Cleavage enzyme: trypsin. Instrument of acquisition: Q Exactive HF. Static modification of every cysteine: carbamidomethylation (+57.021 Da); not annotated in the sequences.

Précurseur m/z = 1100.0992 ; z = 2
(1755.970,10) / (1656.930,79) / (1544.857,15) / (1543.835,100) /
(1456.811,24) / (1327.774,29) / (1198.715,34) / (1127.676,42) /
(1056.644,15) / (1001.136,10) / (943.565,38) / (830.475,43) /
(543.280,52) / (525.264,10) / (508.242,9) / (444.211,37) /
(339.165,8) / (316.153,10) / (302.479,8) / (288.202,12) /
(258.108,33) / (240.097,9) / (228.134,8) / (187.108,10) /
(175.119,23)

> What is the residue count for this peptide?
Length: 20 residues.

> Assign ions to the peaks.
175.119: y1
288.202: y2
830.475: y7
943.565: y8
1056.644: y9
1127.676: y10
1198.715: y11
1327.774: y12
1456.811: y13
1543.835: y14
1656.930: y15
1755.970: y16
187.108: b2
316.153: b3
444.211: b4
543.280: b5
525.264: b5-H2O
228.134: int QV
240.097: int EQ-H2O
258.108: int EQ

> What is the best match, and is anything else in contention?
SVEQVISEEAAIIGEKVELR
Reliability: 99%

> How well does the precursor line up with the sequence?
The calculated m/z is 1100.0970, so the error is +2.0 ppm.

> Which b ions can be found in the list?
b2, b3, b4 and b5.

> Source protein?
Translation elongation factor Ts (tsf, A0ACD4B1G6, Microbacterium maritypicum), residues 120 to 139.